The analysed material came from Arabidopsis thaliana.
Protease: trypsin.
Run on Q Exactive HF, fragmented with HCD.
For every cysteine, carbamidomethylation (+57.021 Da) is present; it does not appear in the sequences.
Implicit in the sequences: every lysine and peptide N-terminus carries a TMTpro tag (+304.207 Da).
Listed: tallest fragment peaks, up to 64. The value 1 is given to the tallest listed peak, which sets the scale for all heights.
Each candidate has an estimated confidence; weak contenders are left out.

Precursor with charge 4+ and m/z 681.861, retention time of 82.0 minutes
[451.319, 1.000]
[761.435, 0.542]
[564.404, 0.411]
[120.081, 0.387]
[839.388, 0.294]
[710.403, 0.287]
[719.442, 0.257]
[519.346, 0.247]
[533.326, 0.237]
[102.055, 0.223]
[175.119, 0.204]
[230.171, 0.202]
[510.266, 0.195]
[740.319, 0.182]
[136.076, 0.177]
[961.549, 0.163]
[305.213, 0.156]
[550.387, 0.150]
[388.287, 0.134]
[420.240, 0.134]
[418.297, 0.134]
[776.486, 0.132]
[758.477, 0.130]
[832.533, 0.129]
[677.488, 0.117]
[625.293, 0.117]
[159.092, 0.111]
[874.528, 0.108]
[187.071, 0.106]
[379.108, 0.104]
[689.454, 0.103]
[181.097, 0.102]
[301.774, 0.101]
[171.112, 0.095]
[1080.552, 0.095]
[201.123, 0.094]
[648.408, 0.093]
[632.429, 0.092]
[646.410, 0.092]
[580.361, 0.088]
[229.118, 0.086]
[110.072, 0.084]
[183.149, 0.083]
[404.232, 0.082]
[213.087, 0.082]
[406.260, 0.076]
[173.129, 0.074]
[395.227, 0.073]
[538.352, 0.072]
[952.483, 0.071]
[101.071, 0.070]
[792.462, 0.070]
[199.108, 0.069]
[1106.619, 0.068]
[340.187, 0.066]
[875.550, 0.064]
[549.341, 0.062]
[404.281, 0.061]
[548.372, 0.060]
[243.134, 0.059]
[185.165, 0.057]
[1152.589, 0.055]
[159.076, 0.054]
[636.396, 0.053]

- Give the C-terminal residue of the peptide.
  Arginine, i.e. R.

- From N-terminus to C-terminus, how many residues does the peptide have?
  A total of 23 residues.

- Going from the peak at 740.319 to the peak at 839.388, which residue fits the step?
  Taking the difference yields 99.069, in agreement with valine (V), residue mass 99.068.

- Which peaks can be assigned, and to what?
  175.12,y1
510.27,y4
625.29,y5
740.32,y6
839.39,y7
420.24,b1
533.33,b2
646.41,b3
761.44,b4
874.53,b5
961.55,b6
102.06,immonium E
120.08,immonium F
305.21,cleaved tag

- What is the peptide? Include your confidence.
  DLLDISPTLTEAAGAIVDDSFTR (high, 99%)

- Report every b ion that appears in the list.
  b1, b2, b3, b4, b5 and b6.

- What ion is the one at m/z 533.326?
  The ion observed at m/z 533.326 is b2. It represents the first 2 residues (DL), charge 1+.